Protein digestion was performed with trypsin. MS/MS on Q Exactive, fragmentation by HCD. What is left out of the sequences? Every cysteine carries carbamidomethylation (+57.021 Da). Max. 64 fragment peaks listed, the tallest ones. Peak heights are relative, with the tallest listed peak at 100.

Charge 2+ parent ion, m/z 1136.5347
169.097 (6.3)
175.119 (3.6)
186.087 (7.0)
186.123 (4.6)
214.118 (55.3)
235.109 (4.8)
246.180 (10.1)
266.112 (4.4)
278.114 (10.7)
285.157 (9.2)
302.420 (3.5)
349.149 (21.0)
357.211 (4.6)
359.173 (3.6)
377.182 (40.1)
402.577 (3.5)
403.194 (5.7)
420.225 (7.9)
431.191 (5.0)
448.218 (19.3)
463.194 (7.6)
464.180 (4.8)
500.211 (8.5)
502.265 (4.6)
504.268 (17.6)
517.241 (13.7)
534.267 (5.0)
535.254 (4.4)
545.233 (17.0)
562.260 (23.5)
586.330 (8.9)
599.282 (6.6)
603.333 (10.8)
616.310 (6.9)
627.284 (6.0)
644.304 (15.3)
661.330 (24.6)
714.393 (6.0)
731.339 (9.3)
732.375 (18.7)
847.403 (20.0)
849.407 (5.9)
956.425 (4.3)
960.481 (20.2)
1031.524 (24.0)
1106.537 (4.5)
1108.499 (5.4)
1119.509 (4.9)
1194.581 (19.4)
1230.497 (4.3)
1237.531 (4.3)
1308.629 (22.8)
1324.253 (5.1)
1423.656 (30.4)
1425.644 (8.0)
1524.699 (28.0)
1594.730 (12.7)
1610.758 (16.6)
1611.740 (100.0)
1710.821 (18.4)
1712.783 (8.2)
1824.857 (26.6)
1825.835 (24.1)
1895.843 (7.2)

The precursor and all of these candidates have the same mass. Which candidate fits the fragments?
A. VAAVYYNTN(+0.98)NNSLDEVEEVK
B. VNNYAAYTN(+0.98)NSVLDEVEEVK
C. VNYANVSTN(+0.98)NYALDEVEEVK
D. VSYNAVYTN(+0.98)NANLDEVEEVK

Select C (VNYANVSTN(+0.98)NYALDEVEEVK).

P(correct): 95%
Interpreted peaks:
246.180 → y(2)
504.268 → y(4)
603.333 → y(5)
732.375 → y(6)
847.403 → y(7)
960.481 → y(8)
1031.524 → y(9)
1194.581 → y(10)
1308.629 → y(11)
1423.656 → y(12)
1524.699 → y(13)
1611.740 → y(14)
1824.857 → y(16)
214.118 → b(2)
377.182 → b(3)
448.218 → b(4)
562.260 → b(5)
661.330 → b(6)
849.407 → b(8)
357.211 → y(3)-H2O
359.173 → b(3)-H2O
431.191 → b(4)-NH3
545.233 → b(5)-NH3
644.304 → b(6)-NH3
731.339 → b(7)-NH3
186.123 → a(2)
420.225 → a(4)
534.267 → a(5)
186.087 → AN internal
235.109 → YA internal
278.114 → NY internal
285.157 → ANV internal
349.149 → NYA internal
463.194 → NYAN internal
464.180 → N(+0.98)NYA internal